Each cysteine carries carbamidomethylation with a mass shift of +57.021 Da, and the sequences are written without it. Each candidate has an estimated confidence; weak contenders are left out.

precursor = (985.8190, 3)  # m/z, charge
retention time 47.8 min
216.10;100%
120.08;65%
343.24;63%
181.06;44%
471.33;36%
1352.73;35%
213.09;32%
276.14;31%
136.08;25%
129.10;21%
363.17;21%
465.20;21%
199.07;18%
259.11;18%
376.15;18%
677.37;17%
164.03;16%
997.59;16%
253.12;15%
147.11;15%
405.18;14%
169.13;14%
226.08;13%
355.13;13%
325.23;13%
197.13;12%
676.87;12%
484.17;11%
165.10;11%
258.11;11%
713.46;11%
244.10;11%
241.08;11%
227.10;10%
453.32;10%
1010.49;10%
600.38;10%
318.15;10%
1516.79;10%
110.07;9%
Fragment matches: {"y1": 147.11, "y3": 343.24, "y4": 471.33, "y5": 600.38, "y6": 713.46, "y8": 997.59, "y11": 1352.73, "y11^2+": 676.87, "b2": 216.10, "b3": 363.17, "y1-H2O": 129.10, "y3-H2O": 325.23, "y4-H2O": 453.32, "b2-NH3": 199.07, "int. PV-CO": 169.13, "int. PV": 197.13, "int. EN-H2O": 226.08, "int. PE": 227.10, "int. EN": 244.10, "int. QE": 258.11, "int. QF": 276.14, "int. LGM[Oxidation]": 318.15, "int. FQE": 405.18, "H immonium": 110.07, "F immonium": 120.08, "Y immonium": 136.08, "y11^2+ iso1": 677.37}
Call: SQFQENELFLGM[Oxidation]YPEEHFIEKPVK
Confidence: fairly high, 90%
Modifications: oxidation on M12
Chemical formula: C136H199N31O41S
Precursor error: +6.5 ppm
Protein's organism: Homo sapiens
Measured neutral mass: 2954.435 Da
Stretches of unproven order: S1-Q2, Q4-Y13, P14-E16, H17-F18, P22-V23

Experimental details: The sample analysed here came from Homo sapiens. The fragments were produced by HCD.